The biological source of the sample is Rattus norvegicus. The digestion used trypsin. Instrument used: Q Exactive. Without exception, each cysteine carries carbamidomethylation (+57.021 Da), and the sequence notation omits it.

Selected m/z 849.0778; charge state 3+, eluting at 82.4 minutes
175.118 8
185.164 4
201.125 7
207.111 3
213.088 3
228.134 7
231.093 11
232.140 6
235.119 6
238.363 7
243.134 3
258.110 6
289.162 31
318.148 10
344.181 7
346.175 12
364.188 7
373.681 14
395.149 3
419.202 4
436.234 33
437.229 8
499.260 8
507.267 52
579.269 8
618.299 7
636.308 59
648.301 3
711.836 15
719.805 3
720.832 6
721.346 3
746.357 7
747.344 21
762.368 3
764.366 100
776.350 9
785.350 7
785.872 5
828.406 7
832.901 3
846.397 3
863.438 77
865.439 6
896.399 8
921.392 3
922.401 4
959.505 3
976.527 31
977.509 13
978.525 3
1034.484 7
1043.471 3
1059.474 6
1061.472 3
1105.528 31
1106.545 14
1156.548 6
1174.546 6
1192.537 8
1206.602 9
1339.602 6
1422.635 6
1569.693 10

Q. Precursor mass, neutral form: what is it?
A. Subtract 1.00728 from the m/z and multiply the result by 3: 2544.212 Da.

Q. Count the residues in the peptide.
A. Residue count: 22.

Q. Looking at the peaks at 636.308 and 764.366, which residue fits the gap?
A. Peak-to-peak difference 128.058; matches glutamine (Q), residue mass 128.059.

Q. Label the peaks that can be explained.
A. 175.118 y1, 201.125 b2, 228.134 internal VQ, 232.140 y2, 235.119 internal PH, 243.134 internal EL, 258.110 internal QE, 289.162 y3, 344.181 internal TEL, 346.175 b3-H2O, 364.188 b3, 373.681 y7-H2O++, 395.149 internal PHC, 419.202 y4-NH3, 436.234 y4, 507.267 y5, 579.269 internal PHCLA, 618.299 y6-H2O, 636.308 y6, 711.836 b12-H2O++, 720.832 b12++, 746.357 y7-H2O, 747.344 y7-NH3, 764.366 y7, 776.350 b13-H2O++, 785.350 b13++, 832.901 b14-H2O++, 846.397 y8-NH3, 863.438 y8, 921.392 b7, 922.401 b7 M+1, 959.505 y9-NH3, 976.527 y9, 1034.484 b8, 1105.528 b9, 1174.546 b10-H2O, 1192.537 b10, 1206.602 y11, 1339.602 b11, 1422.635 b12-H2O, 1569.693 b13

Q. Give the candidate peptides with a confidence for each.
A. LSYYPHCLASFTELVQEAFGGR (confidence 99%)

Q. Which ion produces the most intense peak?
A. You are looking at y7 at m/z 764.366, which corresponds to the last 7 residues (QEAFGGR), charge 1+.

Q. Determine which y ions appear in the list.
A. y1, y2, y3, y4, y5, y6, y7, y8, y9 and y11.

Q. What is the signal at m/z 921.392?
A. Ion b7 is the peak at m/z 921.392: the first 7 residues (LSYYPHC), charge 1+.